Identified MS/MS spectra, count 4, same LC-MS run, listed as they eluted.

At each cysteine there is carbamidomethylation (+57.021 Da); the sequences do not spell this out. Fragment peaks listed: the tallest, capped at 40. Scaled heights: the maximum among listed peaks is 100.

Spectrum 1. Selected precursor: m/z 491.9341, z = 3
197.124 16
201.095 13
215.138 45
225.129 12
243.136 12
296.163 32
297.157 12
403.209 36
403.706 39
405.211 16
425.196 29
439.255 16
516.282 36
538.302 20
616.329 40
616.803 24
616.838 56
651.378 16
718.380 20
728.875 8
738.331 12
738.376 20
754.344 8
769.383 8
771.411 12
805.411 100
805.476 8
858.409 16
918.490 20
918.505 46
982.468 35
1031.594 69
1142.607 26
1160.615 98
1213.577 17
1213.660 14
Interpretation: EIAELISANKTER (confident, 99%)
Modified residues: none; From protein: IST1 homolog (D915_006997, A0A4E0RWL4); Neutral mass: 1472.780 Da
Interpreted peaks:
- y3, 405.211
- y6, 718.380
- y7, 805.411
- y7^2+, 403.209
- y8, 918.505
- y9, 1031.594
- y10, 1160.615
- y11^2+, 616.329
- b2, 243.136
- y4-NH3, 516.282
- y10-H2O, 1142.607
- y11-H2O, 1213.660
- b3-H2O, 296.163
- b4-H2O, 425.196
- b6-H2O, 651.378
- a2, 215.138

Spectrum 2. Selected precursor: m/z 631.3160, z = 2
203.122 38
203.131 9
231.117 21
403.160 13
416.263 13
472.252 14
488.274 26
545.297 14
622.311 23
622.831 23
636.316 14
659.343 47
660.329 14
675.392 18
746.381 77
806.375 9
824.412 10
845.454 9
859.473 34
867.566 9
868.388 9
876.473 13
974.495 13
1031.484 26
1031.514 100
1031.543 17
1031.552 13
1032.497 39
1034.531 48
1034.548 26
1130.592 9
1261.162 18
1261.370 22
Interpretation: MVGDLSGGELQR (confident, 99%)
Modified residues: none; From protein: Rnase l inhibitor abc superfamily (D915_006420, A0A4E0RQD5); Neutral mass: 1260.617 Da
Interpreted peaks:
- y3, 416.263
- y4, 545.297
- y6, 659.343
- y7, 746.381
- y8, 859.473
- y9, 974.495
- y10, 1031.514
- y11, 1130.592
- b2, 231.117
- b4, 403.160
- a2, 203.122
- precursor-H2O^2+, 622.311

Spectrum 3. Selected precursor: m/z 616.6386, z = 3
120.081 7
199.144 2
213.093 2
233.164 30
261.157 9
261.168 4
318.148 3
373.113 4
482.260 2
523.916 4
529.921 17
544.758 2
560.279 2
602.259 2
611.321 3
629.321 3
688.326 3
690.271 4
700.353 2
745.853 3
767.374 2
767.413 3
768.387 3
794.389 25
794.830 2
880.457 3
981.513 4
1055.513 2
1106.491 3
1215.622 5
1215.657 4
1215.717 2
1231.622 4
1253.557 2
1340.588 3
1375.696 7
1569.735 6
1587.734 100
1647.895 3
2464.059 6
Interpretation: FIPDCPHTIGVEFSTK (probable, 90%)
Modified residues: only the fixed ones; From protein: Ras domain containing protein (D915_001119, A0A4E0RZF3); Neutral mass: 1846.894 Da
Interpreted peaks:
- y4, 482.260
- y7, 767.374
- y8, 880.457
- y9, 981.513
- y11, 1215.622
- y12^2+, 688.326
- y13^2+, 745.853
- y14, 1587.734
- y14^2+, 794.389
- b2, 261.157
- y14-H2O, 1569.735
- a2, 233.164
- int PDC, 373.113
- immonium F, 120.081

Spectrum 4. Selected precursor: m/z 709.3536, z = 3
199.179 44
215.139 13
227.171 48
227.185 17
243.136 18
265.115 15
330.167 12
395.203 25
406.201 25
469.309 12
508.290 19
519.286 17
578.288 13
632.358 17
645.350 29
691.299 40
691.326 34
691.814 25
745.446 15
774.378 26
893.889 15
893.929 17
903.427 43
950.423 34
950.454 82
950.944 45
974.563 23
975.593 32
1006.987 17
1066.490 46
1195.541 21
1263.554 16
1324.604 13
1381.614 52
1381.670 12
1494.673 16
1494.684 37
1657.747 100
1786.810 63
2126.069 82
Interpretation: LLLEYLGEEYEEHLYGR (confident, 99%)
Modified residues: none; Neutral mass: 2125.039 Da
Interpreted peaks:
- y3, 395.203
- y4, 508.290
- y5, 645.350
- y6, 774.378
- y7, 903.427
- y8, 1066.490
- y9, 1195.541
- y10, 1324.604
- y11, 1381.614
- y11^2+, 691.299
- y12, 1494.684
- y13, 1657.747
- y14, 1786.810
- y14^2+, 893.889
- y15^2+, 950.454
- y16^2+, 1006.987
- b2, 227.171
- b4, 469.309
- b5, 632.358
- b6, 745.446
- a2, 199.179
- int LE-CO, 215.139
- int LE, 243.136

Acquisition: Organism(s): Fasciola hepatica. Extracellular vesicles from 5 h adult worm excretory-secretory culture, concentrated by gravity flow dialysis (1000 kDa) and 0.2 µm filtered; in-solution trypsin digestion, C18 stage tip, nanoLC-ESI-MS/MS on Orbitrap Fusion, Mascot/Scaffold search. Sample details: material: extracellular vesicles from excretory-secretory products; time: adult stage, 5 h culture; extract: gravity flow dialysis isolation. The proteins were cleaved with trypsin.